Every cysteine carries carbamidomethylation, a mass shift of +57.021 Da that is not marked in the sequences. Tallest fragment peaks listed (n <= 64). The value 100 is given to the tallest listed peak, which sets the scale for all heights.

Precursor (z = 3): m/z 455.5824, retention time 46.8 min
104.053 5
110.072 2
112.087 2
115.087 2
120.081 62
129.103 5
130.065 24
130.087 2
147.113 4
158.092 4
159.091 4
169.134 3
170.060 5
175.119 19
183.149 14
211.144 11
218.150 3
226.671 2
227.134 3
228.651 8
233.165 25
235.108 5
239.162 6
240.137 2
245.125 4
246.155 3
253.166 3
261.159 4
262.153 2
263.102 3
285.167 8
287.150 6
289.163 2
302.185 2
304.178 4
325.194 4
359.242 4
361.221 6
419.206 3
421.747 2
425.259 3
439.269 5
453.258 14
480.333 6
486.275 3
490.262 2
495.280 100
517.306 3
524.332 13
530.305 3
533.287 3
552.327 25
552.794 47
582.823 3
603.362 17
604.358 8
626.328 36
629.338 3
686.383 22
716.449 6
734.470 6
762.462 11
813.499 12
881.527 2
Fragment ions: 112.09 is imm(R-NH3) | 120.08 is imm(F) | 158.09 is y1-NH3+ | 175.12 is y1+ | 233.17 is a2+ | 235.11 is int. FD-CO | 245.13 is y2-NH3+ | 261.16 is b2+ | 262.15 is y2+ | 263.10 is int. FD | 304.18 is int. FR | 361.22 is y3+ | 419.21 is int. DFR | 421.75 is y7++ | 486.28 is y8-H2O++ | 490.26 is y4+ | 495.28 is y8++ | 552.79 is y9++ | 626.33 is y10++ | 686.38 is y6+
Best hit: LFDFRPVEVSR (0.99)
Formula: C63H97N17O17
Precursor error: +0.4 ppm
Intensity explained: 56%
Backbone bonds with an ion: 9 of 10
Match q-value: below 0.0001
Stretches of unproven order: P6-V7

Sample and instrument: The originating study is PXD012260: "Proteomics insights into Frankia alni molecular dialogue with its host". This one is from Frankia alni ACN14a. Conditions of this sample: strain: ACN14a. Digest: trypsin. The spectra were recorded on Q Exactive.